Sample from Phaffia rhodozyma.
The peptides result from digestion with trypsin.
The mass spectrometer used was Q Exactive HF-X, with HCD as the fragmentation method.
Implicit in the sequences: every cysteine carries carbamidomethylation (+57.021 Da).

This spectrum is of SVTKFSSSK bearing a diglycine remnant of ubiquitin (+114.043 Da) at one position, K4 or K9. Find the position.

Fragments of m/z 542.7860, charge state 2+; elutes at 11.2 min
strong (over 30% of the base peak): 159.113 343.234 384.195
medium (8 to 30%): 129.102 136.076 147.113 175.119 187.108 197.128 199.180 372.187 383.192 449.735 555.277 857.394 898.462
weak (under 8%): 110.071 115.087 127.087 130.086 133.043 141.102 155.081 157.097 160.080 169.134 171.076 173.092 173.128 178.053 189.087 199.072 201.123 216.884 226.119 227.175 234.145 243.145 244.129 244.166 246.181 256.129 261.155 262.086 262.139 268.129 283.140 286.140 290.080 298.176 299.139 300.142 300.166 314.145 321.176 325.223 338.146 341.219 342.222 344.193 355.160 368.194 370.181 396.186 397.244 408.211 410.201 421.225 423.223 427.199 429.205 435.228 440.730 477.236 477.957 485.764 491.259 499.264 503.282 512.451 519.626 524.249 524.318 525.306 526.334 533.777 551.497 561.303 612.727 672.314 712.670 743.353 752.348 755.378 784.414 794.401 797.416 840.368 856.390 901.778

The modification must be on K4, not on K9, to fit y1 at 147.113, y4 at 408.211 and y5 at 555.277. K4 carries the modification: SVTK[+114.0429]FSSSK.

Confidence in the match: 99%
Fragment ions: a2 (159.113); y7 (898.462); b2 (187.108); y1 (147.113); y1-H2O (129.102); y5 (555.277); y7++ (449.735); y6 (797.416); y1-NH3 (130.086); y4 (408.211); y3 (321.176); precursor-H2O++ (533.777); y7-H2O++ (440.730); y2 (234.145); internal TK[+114.0429]F (491.259); y8++ (499.264)